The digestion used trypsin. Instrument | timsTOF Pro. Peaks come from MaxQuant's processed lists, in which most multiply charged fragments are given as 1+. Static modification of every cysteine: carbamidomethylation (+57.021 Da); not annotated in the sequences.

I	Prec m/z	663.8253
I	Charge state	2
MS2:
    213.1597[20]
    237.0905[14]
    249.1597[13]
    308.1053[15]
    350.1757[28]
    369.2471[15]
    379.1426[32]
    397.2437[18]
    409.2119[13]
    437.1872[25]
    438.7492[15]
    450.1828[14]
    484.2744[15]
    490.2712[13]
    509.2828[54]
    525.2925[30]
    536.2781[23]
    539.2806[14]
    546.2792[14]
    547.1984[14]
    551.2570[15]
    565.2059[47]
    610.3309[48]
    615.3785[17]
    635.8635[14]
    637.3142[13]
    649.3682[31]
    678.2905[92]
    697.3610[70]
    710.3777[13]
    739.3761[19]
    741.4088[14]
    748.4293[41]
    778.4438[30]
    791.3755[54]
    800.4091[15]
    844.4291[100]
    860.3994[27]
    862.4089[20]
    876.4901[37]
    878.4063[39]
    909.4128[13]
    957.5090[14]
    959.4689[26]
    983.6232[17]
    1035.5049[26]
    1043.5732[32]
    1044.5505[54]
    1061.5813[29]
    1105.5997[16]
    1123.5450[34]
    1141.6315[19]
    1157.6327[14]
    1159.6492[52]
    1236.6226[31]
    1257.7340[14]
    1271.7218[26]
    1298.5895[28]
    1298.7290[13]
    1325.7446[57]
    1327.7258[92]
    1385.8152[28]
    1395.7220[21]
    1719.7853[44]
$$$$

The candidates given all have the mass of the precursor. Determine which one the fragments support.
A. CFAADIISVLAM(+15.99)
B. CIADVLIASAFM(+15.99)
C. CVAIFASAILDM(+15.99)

Chosen: A (CFAADIISVLAM(+15.99)).

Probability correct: 99%
Fragment annotation: 237.0905 (y2), 308.1053 (b2), 350.1757 (y3), 379.1426 (b3), 450.1828 (b4), 536.2781 (y5), 547.1984 (b5-H2O), 565.2059 (b5), 649.3682 (y6), 678.2905 (b6), 791.3755 (b7), 860.3994 (b8-H2O), 878.4063 (b8), 959.4689 (b9-H2O)